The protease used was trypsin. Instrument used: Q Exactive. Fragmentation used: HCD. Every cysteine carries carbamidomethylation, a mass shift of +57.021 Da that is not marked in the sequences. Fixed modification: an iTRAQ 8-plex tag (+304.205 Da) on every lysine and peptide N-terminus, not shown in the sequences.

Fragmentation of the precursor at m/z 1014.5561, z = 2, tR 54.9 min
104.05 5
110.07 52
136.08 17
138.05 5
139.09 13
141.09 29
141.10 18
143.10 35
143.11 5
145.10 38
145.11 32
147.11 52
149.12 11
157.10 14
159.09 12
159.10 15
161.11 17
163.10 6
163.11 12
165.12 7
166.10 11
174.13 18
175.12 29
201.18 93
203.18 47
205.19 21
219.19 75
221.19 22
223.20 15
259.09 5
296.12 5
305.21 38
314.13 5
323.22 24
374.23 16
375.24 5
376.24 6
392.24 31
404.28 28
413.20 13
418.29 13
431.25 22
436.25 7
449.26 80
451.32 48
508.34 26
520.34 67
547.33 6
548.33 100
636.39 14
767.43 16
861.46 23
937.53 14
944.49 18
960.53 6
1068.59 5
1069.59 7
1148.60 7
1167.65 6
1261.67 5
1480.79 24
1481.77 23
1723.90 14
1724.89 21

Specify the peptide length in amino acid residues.
Residue count: 14.

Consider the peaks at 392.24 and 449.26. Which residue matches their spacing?
Gap of 57.02 observed, consistent with residue mass 57.02 for glycine (G).

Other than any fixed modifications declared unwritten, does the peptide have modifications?
Negative.

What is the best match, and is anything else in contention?
SGVPSEVMGLMQGK
Probability correct: 99%
Other possibilities: n/a

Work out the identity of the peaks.
104.05 (immonium M); 296.12 (int PSE-18); 305.21 (tag ion); 314.13 (int PSE); 392.24 (b1); 413.20 (int VPSE); 431.25 (b2-18); 449.26 (b2); 451.32 (y1); 508.34 (y2); 520.34 (a3); 548.33 (b3); 636.39 (y3); 767.43 (y4); 861.46 (b6); 937.53 (y6); 960.53 (b7); 1068.59 (y7); 1148.60 (b9); 1167.65 (y8); 1261.67 (b10); 1480.79 (y11)

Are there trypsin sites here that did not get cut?
No missed sites.

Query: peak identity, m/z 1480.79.
The peak at m/z 1480.79 belongs to y11, i.e. the last 11 residues (PSEVMGLMQGK), charge 1+.